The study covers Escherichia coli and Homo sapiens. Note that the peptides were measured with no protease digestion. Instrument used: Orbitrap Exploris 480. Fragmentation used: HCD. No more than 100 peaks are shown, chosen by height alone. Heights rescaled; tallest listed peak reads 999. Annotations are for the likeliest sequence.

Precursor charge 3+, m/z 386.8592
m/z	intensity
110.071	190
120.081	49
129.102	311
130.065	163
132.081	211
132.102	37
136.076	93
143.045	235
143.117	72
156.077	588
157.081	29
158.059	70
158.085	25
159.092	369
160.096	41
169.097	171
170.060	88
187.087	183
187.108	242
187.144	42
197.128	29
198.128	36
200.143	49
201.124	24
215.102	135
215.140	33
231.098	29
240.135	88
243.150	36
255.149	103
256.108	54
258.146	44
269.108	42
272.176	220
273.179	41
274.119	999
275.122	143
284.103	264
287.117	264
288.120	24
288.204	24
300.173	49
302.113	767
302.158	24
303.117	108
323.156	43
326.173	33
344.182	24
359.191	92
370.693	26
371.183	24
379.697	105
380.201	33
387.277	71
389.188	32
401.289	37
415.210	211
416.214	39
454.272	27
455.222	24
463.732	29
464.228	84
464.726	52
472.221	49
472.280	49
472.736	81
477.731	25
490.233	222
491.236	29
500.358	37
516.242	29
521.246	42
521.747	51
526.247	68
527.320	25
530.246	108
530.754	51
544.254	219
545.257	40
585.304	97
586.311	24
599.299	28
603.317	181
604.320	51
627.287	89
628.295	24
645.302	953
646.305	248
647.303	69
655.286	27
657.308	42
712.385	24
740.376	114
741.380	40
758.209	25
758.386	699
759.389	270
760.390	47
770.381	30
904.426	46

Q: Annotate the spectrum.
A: imm H at 110.071; y1 at 156.077; y1 iso1 at 157.081; imm W at 159.092; imm W iso1 at 160.096; a2 at 187.108; LT-CO internal at 187.144; LT-H2O internal at 197.128; b2 at 215.102; LT internal at 215.140; TE internal at 231.098; EK-H2O internal at 240.135; EK internal at 258.146; y2-H2O at 269.108; WL-CO internal at 272.176; WL-CO internal iso1 at 273.179; DW-CO internal at 274.119; DW-CO internal iso1 at 275.122; y2 at 287.117; y2 iso1 at 288.120; WL internal at 300.173; DW internal at 302.113; DW internal iso1 at 303.117; y5^2 at 323.156; LTE-H2O internal at 326.173; LTE internal at 344.182; TEK internal at 359.191; y6-H2O^2 at 370.693; y6-NH3^2 at 371.183; y6^2 at 379.697; y6^2 iso1 at 380.201; EKM internal at 389.188; y3 at 415.210; y3 iso1 at 416.214; y7-H2O^2 at 463.732; y7-NH3^2 at 464.228; y7-NH3^2 iso1 at 464.726; LTEK internal at 472.280; y7^2 at 472.736; TEKM internal at 490.233; TEKM internal iso1 at 491.236; DWLT internal at 516.242; y8-H2O^2 at 521.246; y8-H2O^2 iso1 at 521.747; y4-H2O at 526.247; y8^2 at 530.246; y4 at 544.254; y4 iso1 at 545.257; y5-H2O at 627.287; y5-H2O iso1 at 628.295; y5 at 645.302; y5 iso1 at 646.305; y5 iso2 at 647.303; y6-H2O at 740.376; y6-H2O iso1 at 741.380; y6 at 758.386; y6 iso1 at 759.389; y6 iso2 at 760.390

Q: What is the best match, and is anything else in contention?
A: VDWLTEKMH (0.99)

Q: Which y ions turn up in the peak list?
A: y1, y2, y3, y4, y5, y6, y7 and y8.

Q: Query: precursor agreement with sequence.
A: The m/z should be 386.8586 in theory, so the error is +1.6 ppm.

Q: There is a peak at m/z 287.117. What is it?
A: m/z 287.117: y2, the last 2 residues (MH), charge 1+.

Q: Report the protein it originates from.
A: Eukaryotic initiation factor 4A-I (EIF4A1, P60842, Homo sapiens), residues 285 to 293 (shared; other genes: 1).